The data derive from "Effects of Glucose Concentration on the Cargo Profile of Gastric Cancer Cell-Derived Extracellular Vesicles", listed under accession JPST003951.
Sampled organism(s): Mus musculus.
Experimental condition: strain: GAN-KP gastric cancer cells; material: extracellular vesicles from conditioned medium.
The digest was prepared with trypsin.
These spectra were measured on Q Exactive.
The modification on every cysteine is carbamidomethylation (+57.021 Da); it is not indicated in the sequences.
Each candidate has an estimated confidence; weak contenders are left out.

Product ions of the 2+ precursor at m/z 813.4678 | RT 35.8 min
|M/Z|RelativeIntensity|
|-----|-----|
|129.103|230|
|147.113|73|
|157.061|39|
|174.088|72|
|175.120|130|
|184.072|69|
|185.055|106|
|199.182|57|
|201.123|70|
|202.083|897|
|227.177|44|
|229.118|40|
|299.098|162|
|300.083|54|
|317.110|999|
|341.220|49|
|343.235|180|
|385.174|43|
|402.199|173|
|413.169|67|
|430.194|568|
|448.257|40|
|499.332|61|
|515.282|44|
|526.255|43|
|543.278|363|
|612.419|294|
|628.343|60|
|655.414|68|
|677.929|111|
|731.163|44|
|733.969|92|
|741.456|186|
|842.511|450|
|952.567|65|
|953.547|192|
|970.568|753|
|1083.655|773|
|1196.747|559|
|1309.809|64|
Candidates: {"NSDILIQTELRPVK": "99%"}
Modifications: none
Theoretical neutral mass: 1624.9148 Da
Precursor error: +3.8 ppm
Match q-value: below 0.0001
Protein: Inositol 1,4,5-trisphosphate-gated calcium channel ITPR3 (Itpr3, P70227)
Measured neutral mass: 1624.921 Da
Residues whose order the peaks leave open: N1-S2, P12-V13
Matched peaks:
129.103	y1-H2O
147.113	y1
174.088	a2
184.072	b2-H2O
185.055	b2-NH3
199.182	int IL-CO
201.123	int DI-CO
202.083	b2
227.177	int IL
229.118	int DI
299.098	b3-H2O
300.083	b3-NH3
317.110	b3
343.235	y3
402.199	a4
413.169	b4-NH3
430.194	b4
499.332	y4
515.282	a5
526.255	b5-NH3
543.278	b5
612.419	y5
655.414	y11 2+
741.456	y6
842.511	y7
952.567	y8-H2O
953.547	y8-NH3
970.568	y8
1083.655	y9
1196.747	y10
1309.809	y11